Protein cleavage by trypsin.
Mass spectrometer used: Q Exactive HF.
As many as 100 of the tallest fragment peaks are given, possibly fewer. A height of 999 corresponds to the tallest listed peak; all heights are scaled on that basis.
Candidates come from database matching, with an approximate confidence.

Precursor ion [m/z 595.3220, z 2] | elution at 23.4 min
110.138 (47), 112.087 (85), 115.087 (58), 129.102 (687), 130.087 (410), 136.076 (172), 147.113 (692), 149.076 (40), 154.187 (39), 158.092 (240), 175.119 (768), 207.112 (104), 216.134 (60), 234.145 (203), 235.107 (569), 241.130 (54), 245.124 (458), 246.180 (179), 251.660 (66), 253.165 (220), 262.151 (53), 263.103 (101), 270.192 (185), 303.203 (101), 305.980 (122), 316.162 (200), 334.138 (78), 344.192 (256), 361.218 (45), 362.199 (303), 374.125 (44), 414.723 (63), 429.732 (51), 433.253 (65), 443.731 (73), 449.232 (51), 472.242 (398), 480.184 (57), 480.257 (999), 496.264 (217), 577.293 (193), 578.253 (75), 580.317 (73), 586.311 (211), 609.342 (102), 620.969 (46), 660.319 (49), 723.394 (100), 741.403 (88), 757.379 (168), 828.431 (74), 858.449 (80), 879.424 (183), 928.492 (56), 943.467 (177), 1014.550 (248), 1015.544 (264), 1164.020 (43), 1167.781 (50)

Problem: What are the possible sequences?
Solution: LRYPPNSQSK (near certain)

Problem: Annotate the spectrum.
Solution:
147.113  y1 +K
234.145  y2 +S
362.199  y3 +Q
449.232  y4 +S
660.319  y6 +PN
757.379  y7 +P
270.192  b2 +LR
433.253  b3 +Y
741.403  b6 +PPN
828.431  b7 +S
414.723  b7 2+
129.102  y1-H2O
130.087  y1-NH3
216.134  y2-H2O
344.192  y3-H2O
253.165  b2-NH3
609.342  b5-H2O
723.394  b6-H2O
586.311  precursor-H2O 2+
112.087  imm(R-NH3)
136.076  imm(Y)

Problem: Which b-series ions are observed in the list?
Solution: b2, b3, b6 and b7.

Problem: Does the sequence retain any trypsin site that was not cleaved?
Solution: Uncut after R2; total 1.

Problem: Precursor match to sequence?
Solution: Calculation gives m/z 595.3198, hence an error of +3.6 ppm.